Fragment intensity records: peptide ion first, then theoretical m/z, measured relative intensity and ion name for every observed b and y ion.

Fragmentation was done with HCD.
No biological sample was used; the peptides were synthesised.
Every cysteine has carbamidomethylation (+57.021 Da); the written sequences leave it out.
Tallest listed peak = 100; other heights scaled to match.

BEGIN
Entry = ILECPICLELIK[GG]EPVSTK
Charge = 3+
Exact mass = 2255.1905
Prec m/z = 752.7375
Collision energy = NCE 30
idx          mz           RA           Ion
1            147.113      9            y1
2            227.175      100          b2
3            248.160      11           y2
4            335.193      45           y3
5            356.218      31           b3
6            434.261      3            y4
7            451.751      15           y7(2+)
8            508.293      21           y8(2+)
9            516.249      23           b4
10           531.314      96           y5
11           564.835      10           y9(2+)
12           613.301      32           b5
13           660.356      54           y6
14           685.898      3            y11(2+)
15           726.385      32           b6
16           765.913      20           y12(2+)
17           822.455      6            y13(2+)
18           870.982      98           y14(2+)
19           886.416      19           b7
20           902.494      82           y7
21           950.997      48           y15(2+)
22           999.500      12           b8
23           1015.578     49           y8
24           1072.061     7            y17(2+)
25           1128.662     28           y9
26           1241.627     7            b10
27           1257.705     25           y10
28           1370.789     16           y11
29           1530.820     17           y12
30           1643.904     1            y13
31           1740.956     5            y14
END

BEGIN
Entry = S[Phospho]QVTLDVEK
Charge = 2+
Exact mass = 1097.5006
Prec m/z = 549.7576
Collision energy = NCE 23
idx          mz           RA           Ion
1            147.113      10           y1
2            276.155      5            y2
3            296.064      14           b2
4            375.224      6            y3
5            395.133      15           b3
6            402.229      5            y7(2+)
7            466.258      2            y8(2+)
8            490.251      12           y4
9            496.180      2            b4
10           603.335      16           y5
11           704.383      100          y6
12           803.451      62           y7
13           931.509      2            y8
END

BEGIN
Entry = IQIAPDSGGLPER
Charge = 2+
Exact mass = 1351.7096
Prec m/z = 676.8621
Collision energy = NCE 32
idx          mz           RA           Ion
1            175.119      5            y1
2            242.150      97           b2
3            355.234      32           b3
4            401.214      9            y3
5            426.271      7            b4
6            464.230      15           y9(2+)
7            499.749      4            y10(2+)
8            571.320      2            y5
9            628.341      5            y6
10           715.373      27           y7
11           830.400      7            y8
12           927.453      100          y9
13           998.490      44           y10
14           1111.574     50           y11
END

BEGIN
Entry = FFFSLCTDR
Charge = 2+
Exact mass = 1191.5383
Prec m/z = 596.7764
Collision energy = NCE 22
idx          mz           RA           Ion
1            175.119      3            y1
2            290.146      2            y2
3            295.144      90           b2
4            391.194      6            y3
5            442.213      16           b3
6            449.708      30           y7(2+)
7            523.242      9            y8(2+)
8            529.245      6            b4
9            551.224      30           y4
10           642.329      4            b5
11           664.308      17           y5
12           751.340      47           y6
13           898.409      100          y7
14           1045.477     5            y8
END

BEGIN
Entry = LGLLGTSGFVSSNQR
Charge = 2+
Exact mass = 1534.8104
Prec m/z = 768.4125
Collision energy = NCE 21
idx          mz           RA           Ion
1            171.113      3            b2
2            175.119      9            y1
3            284.197      87           b3
4            303.178      8            y2
5            397.281      46           b4
6            417.220      13           y3
7            454.302      20           b5
8            504.252      30           y4
9            541.765      2            y10(2+)
10           555.350      23           b6
11           570.276      6            y11(2+)
12           591.284      96           y5
13           626.818      75           y12(2+)
14           642.382      18           b7
15           683.360      31           y13(2+)
16           690.353      53           y6
17           699.404      8            b8
18           711.870      12           y14(2+)
19           837.421      26           y7
20           846.472      15           b9
21           894.443      68           y8
22           945.540      27           b10
23           981.475      63           y9
24           1032.572     7            b11
25           1082.522     33           y10
26           1119.604     2            b12
27           1139.544     100          y11
28           1233.647     2            b13
29           1252.628     10           y12
30           1361.706     2            b14
END

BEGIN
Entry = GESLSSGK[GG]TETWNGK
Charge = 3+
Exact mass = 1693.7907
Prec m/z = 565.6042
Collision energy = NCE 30
idx          mz           RA           Ion
1            147.113      11           y1
2            187.071      85           b2
3            204.134      30           y2
4            274.103      35           b3
5            303.156      2            y5(2+)
6            318.177      28           y3
7            418.201      4            y7(2+)
8            474.219      18           b5
9            504.257      25           y4
10           539.270      18           y8(2+)
11           545.754      3            b10(2+)
12           567.781      27           y9(2+)
13           605.304      63           y5
14           611.297      37           y10(2+)
15           654.813      100          y11(2+)
16           711.355      23           y12(2+)
17           734.347      38           y6
18           754.871      79           y13(2+)
19           835.394      72           y7
20           860.411      6            b8
21           1077.532     6            y8
22           1134.554     13           y9
23           1191.549     3            b11
24           1221.586     9            y10
25           1308.618     11           y11
END

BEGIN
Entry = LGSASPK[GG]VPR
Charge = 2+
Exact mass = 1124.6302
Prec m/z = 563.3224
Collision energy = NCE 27
idx          mz           RA           Ion
1            171.113      8            b2
2            175.119      1            y1
3            258.145      10           b3
4            272.172      19           y2
5            329.182      5            b4
6            355.719      29           y5(2+)
7            371.240      5            y3
8            399.235      18           y6(2+)
9            416.214      8            b5
10           434.754      5            y7(2+)
11           478.270      14           y8(2+)
12           506.780      16           y9(2+)
13           613.378      4            y4
14           710.431      100          y5
15           755.405      2            b7
16           797.463      53           y6
17           854.473      8            b8
18           868.500      14           y7
19           955.532      11           y8
20           1012.553     12           y9
END

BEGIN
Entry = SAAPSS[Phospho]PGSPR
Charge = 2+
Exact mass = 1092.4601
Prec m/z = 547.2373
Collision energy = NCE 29
idx          mz           RA           Ion
1            159.076      24           b2
2            230.114      13           b3
3            257.143      2            y5(2+)
4            272.172      7            y2
5            359.204      3            y3
6            416.225      2            y4
7            432.684      100          y8(2+)
8            468.203      35           y9(2+)
9            513.278      24           y5
10           680.276      3            y6
11           864.361      31           y8
12           935.398      3            y9
END